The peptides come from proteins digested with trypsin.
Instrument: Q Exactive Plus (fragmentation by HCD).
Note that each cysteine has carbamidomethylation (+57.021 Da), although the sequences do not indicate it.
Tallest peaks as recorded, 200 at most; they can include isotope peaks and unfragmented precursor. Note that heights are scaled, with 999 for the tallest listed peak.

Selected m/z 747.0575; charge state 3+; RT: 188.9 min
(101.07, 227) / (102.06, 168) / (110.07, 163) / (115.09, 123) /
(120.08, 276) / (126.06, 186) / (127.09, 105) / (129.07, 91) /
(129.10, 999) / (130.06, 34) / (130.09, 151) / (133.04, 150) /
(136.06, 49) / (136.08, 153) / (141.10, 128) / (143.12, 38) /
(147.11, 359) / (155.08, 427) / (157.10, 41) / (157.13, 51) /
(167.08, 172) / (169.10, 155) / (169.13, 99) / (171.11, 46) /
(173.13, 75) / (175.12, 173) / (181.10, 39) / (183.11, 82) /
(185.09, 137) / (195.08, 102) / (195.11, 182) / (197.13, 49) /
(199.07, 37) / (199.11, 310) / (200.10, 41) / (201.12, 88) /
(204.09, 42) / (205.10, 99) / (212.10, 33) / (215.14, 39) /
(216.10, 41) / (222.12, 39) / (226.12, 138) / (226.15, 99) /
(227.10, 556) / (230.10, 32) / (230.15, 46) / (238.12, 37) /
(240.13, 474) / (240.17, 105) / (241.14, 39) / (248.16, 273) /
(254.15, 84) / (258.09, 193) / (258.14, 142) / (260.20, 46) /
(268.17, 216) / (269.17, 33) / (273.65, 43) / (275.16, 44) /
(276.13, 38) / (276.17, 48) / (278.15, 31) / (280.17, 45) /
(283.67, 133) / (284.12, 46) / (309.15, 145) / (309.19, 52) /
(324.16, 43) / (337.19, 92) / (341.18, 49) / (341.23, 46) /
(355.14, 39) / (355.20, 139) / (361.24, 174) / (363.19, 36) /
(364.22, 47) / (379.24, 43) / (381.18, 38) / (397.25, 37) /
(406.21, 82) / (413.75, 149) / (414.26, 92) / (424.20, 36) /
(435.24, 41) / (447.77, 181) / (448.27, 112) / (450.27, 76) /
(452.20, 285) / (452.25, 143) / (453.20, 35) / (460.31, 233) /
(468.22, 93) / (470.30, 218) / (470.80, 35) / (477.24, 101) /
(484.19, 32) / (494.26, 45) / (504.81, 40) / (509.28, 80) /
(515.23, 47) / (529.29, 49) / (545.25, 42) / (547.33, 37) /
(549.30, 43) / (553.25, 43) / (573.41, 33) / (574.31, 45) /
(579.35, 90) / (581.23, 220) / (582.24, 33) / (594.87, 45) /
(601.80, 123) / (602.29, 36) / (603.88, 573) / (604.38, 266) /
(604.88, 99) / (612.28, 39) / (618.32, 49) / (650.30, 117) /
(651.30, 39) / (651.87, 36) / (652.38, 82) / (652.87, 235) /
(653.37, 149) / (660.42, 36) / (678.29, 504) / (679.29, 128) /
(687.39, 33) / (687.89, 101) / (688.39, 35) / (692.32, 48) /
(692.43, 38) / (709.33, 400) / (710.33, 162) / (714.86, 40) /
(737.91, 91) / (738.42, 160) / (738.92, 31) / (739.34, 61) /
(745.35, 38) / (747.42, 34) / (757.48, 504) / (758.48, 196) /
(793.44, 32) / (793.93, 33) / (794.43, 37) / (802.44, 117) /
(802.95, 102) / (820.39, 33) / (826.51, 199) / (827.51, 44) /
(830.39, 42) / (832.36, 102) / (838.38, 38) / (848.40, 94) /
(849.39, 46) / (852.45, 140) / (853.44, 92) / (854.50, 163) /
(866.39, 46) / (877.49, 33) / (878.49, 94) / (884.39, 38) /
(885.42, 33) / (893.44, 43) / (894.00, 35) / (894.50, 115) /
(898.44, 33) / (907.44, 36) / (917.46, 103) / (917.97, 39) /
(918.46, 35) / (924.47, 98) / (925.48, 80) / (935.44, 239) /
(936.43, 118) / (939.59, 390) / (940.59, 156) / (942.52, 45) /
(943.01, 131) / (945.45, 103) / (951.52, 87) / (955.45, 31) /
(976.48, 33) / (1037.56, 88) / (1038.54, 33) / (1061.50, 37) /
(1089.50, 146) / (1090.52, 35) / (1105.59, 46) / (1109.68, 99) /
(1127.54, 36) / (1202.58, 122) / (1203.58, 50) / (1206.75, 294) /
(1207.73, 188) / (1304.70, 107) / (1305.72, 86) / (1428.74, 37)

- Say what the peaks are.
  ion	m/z
y1	147.11
y2	248.16
y3	361.24
y4	460.31
y5	573.41
y6	660.42
y7	757.48
y7++	379.24
y8	924.47
y9	1037.56
y12	1304.70
y12++	652.87
b2	258.14
b3	355.20
b4	452.25
b5	549.30
b5++	275.16
b6	709.33
b8	935.44
b8++	468.22
b10	1089.50
b10++	545.25
b11	1202.58
b11++	601.80
y1-H2O	129.10
y1-NH3	130.09
y8-H3PO4	826.51
y8-NH3	907.44
y8-H3PO4++	413.75
y9-H3PO4	939.59
y9-H3PO4++	470.30
y11-H3PO4	1109.68
y12-H3PO4	1206.75
y12-H3PO4++	603.88
y17-H3PO4++	894.00
y18-H3PO4++	942.52
b2-H2O	240.13
b3-H2O	337.19
b3-H2O++	169.10
b6-NH3	692.32
a2	230.15
a10	1061.50
int PGI	268.17
int EPG	284.12
int EPP	324.16
int PEPG	381.18
int PSIV	397.25
int PPPC	452.20
int PCPE	484.19
int PEPGI	494.26
int PPPCPE	678.29
imm E	102.06
imm C(cam)	133.04
b2-H2O isotope	241.14
int PGI isotope	269.17
y8-H3PO4++ isotope	414.26
int PPPC isotope	453.20
y9-H3PO4++ isotope	470.80
b11++ isotope	602.29
y12-H3PO4++ isotope	604.38
y12-H3PO4++ 2nd isotope	604.88
y12++ isotope	653.37
int PPPCPE isotope	679.29
b6 isotope	710.33
y7 isotope	758.48
y8-H3PO4 isotope	827.51
y8 isotope	925.48
b8 isotope	936.43
y9-H3PO4 isotope	940.59
b11 isotope	1203.58

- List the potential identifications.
  KEPPPCPEPGILS[Phospho]PSIVLTK
Match confidence: 0.90

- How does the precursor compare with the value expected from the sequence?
  The calculated m/z comes out at 747.0530, for an error of +6.1 ppm.

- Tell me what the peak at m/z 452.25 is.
  You are looking at b4 at m/z 452.25, which corresponds to the first 4 residues (KEPP), charge 1+.